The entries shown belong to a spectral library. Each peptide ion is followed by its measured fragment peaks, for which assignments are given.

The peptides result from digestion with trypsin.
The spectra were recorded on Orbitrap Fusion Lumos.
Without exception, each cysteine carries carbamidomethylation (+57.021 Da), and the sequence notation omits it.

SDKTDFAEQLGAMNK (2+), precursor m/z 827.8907
120.081/79(Imm-F) 120.167/54 129.093/89 129.102/999(y(1)-H2O) 130.086/98(y(1)-NH3)
135.342/64 139.526/68 147.112/101(y(1)) 148.136/156 175.118/338
204.134/76 226.118/304 232.141/93 237.769/92 239.955/77
244.129/132(y(2)-NH3) 261.154/290(y(2)) 267.149/126 295.142/204 370.170/117
390.224/80 392.194/209(y(3)) 396.899/86 403.194/137 432.211/224(b(4))
520.255/250(y(5)) 532.322/119 547.237/140(b(5)) 633.341/175(y(6)) 638.782/91
659.309/103 744.364/101(y(7)-NH3) 810.427/215 961.469/161(y(9)) 1108.540/168(y(10))
1223.556/270(y(11)) 1324.625/217(y(12))
Estimated confidence: 99%